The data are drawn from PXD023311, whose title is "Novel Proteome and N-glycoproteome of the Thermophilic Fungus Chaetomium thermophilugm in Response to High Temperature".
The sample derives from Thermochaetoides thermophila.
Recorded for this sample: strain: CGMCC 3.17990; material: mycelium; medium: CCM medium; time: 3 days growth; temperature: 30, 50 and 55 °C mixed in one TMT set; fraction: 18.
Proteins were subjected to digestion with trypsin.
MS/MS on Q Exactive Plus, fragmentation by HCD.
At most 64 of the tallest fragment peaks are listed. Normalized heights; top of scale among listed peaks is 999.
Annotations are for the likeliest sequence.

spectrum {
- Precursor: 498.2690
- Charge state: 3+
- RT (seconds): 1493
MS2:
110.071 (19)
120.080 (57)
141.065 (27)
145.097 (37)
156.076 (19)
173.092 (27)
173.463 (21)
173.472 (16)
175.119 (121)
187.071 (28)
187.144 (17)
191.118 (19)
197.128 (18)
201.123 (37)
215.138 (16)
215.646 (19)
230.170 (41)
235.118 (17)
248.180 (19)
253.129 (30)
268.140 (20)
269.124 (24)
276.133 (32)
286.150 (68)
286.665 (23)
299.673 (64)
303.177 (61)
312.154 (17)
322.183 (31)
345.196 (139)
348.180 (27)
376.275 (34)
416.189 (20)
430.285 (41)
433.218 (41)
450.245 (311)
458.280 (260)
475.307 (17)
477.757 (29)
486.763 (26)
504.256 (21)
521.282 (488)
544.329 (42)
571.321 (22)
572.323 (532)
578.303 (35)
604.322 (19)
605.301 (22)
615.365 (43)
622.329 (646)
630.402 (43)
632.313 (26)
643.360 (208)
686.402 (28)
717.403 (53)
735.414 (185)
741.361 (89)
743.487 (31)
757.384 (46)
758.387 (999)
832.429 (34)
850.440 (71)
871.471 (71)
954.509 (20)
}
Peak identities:
175.119 y1
303.177 y2
450.245 y3
521.282 y4
622.329 y5
735.414 y6
850.440 y7
345.196 b1
458.280 b2
572.323 b3
643.360 b4
758.387 b5
871.471 b6
286.150 y2-NH3
433.218 y3-NH3
504.256 y4-NH3
604.322 y5-H2O
605.301 y5-NH3
717.403 y6-H2O
832.429 y7-H2O
741.361 b5-NH3
954.509 b7-H2O
430.285 a2
544.329 a3
615.365 a4
145.097 int(TA-CO)
173.092 int(TA)
187.071 int(AD)
187.144 int(LT-CO)
197.128 int(LT-H2O)
215.138 int(LT)
276.133 int(FQ)
120.080 imm. F
230.170 tag ion
Best hit: [TMT6plex]-DLNADLTAFQR
Posterior probability: 99%
Modifications: a TMT 6/10/11-plex tag on the N-terminus; Monoisotopic mass: 1491.7884 Da; Bonds covered: 10 of 10; Protein match: V-type proton ATPase subunit a (CTHT_0006730, G0RYH7); Taxon: Chaetomium thermophilum; Order not fixed by the main ion series: none